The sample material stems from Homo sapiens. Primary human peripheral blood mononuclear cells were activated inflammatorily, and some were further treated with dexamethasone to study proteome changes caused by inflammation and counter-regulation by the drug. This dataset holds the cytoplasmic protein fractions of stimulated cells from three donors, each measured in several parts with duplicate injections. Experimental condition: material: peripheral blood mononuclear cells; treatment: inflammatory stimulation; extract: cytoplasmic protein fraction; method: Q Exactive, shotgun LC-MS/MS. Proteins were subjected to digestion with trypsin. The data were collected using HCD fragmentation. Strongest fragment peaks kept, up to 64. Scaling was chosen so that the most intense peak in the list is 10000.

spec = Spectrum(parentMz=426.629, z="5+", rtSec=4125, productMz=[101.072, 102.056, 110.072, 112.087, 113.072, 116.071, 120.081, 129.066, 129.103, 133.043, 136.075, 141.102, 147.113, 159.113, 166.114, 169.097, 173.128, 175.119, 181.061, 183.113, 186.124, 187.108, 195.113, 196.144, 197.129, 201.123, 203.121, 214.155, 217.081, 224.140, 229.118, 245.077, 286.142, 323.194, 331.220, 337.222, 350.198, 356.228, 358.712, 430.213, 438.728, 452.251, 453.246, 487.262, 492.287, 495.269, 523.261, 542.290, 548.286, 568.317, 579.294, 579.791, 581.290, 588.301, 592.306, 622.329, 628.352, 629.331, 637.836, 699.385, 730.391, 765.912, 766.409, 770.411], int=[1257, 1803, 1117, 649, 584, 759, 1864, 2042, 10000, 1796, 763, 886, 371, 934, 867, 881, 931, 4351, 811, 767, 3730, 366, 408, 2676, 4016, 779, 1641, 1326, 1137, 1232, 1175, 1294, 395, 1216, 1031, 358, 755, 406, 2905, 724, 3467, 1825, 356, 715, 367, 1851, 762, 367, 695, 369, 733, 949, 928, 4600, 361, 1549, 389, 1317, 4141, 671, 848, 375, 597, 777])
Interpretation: QILDEAGKVGELC[+57.0215]AGKERR (prob. 99%)
Mods: carbamidomethylation on C13
Formula: C88H153N29O30S
Theoretical neutral mass: 2128.1059 Da
Explained intensity: 60%
Cleavages seen: 11 of 18
From protein: Vinculin (VCL, P18206)
Taxon: Homo sapiens
Observed mass: 2128.109 Da
Order taken from the database: Q1-L3, D4-E5, G7-K8, G10-E11, G15-E17
Fragment annotation:
mz,ion
101.072,a(1)
102.056,immonium E
112.087,immonium R-NH3
129.066,int(AG)
133.043,immonium C(cam)
166.114,y(2)++
175.119,y(1)
186.124,int(GK)
201.123,int(LD-CO)
214.155,a(2)
217.081,int(DE-CO)
224.140,b(2)-H2O
229.118,int(LD)
245.077,int(DE)
286.142,int(VGE)
323.194,y(5)++
331.220,y(2)
337.222,b(3)-H2O
350.198,y(6)-NH3++
356.228,int(AGKV)
358.712,y(6)++
430.213,y(7)-NH3++
438.728,y(7)++
452.251,b(4)-H2O
487.262,y(13)+++
495.269,y(8)++
579.294,y(10)-H2O++
579.791,y(10)-NH3++
581.290,b(5)-H2O
588.301,y(10)++
592.306,y(16)+++
628.352,y(5)-NH3
637.836,y(11)++
699.385,y(6)-NH3
730.391,y(13)++
765.912,y(14)++
766.409,y(14)++ isotope